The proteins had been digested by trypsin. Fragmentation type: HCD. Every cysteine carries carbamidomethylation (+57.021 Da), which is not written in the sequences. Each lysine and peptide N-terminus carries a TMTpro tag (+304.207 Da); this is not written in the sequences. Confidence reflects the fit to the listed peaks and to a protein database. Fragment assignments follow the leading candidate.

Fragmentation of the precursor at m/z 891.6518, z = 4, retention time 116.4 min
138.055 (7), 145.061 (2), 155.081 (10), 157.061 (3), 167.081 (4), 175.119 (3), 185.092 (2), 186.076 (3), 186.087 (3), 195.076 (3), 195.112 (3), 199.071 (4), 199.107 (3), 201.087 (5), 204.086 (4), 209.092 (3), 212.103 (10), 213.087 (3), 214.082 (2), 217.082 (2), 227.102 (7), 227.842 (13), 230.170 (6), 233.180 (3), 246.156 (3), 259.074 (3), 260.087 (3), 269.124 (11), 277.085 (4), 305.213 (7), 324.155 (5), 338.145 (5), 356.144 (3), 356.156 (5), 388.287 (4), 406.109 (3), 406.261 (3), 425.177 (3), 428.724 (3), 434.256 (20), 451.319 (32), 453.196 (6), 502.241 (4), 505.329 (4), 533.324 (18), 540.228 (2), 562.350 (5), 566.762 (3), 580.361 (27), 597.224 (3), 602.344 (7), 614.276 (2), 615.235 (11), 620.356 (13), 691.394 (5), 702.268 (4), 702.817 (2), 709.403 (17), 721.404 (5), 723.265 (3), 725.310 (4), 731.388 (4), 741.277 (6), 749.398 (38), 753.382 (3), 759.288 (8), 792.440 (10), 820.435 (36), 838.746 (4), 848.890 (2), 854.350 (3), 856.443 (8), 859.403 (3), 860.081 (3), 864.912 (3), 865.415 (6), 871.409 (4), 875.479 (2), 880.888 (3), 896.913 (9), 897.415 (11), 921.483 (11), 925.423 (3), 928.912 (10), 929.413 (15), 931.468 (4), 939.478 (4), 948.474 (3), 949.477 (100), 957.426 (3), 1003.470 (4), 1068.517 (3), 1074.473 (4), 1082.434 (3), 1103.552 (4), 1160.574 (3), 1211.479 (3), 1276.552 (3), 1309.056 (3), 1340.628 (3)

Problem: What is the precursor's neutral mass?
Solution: 3562.578 Da [(m/z − 1.00728) × 4].

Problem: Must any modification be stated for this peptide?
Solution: Yes, the peptide is modified: oxidation on M25 and oxidation on M26.

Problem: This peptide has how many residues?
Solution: Number of residues: 29.

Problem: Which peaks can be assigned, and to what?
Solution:
y1 +K	451.32
y2 +E	580.36
y3 +E	709.40
y4 +M(ox)	856.44
y4 2+	428.72
y5 +M(ox)	1003.47
y5 2+	502.24
y6 2+ +E	566.76
y9 2+ +SGQ	702.82
y13 2+	928.91
y14 2+ +G	957.43
b1 +E	434.26
b2 +V	533.32
b3 +S	620.36
b4 +E	749.40
b5 +A	820.44
b6 +E	949.48
b8 +PG	1103.55
b9 +G	1160.57
y2-H2O	562.35
y3-H2O	691.39
y5-CH4SO	939.48
y6-CH4SO	1068.52
y9-CH4SO	1340.63
y13-CH4SO 2+	896.91
y14-CH4SO 2+	925.42
b3-H2O	602.34
b4-H2O	731.39
b6-H2O	931.47
a1	406.26
a2	505.33
a4	721.40
a5	792.44
a6	921.48
int(GS)	145.06
int(PG)	155.08
int(GQ)	186.09
int(PP)	195.11
int(SE-H2O)	199.07
int(EP-CO)	199.11
int(EA)	201.09
int(EP-H2O)	209.09
int(PGG)	212.10
int(SE)	217.08
int(EP)	227.10
int(EM(ox)-H2O)	259.07
int(SGD)	260.09
int(PGGG)	269.12
int(EM(ox))	277.09
int(PPE)	324.16
int(PEE)	356.14
int(PGGGS)	356.16
int(PPEE)	453.20
int(PPEES)	540.23
intact tag	305.21
y13-CH4SO 2+ iso1	897.42
y13 2+ iso1	929.41

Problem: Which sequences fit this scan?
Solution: EVSEAEPGGGSSGDSGPPEESGQEM(ox)M(ox)EEK (confidence 0.99)

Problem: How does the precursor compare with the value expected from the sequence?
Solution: With a calculated m/z of 891.6497, the error comes to +2.4 ppm.

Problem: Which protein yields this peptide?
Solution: Eukaryotic peptide chain release factor GTP-binding subunit ERF3B (GSPT2, Q8IYD1), residues 155 to 183.

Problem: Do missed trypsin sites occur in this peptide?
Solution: No missed cleavages.

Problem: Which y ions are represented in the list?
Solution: y1, y2, y3, y4, y5, y6, y9, y13 and y14.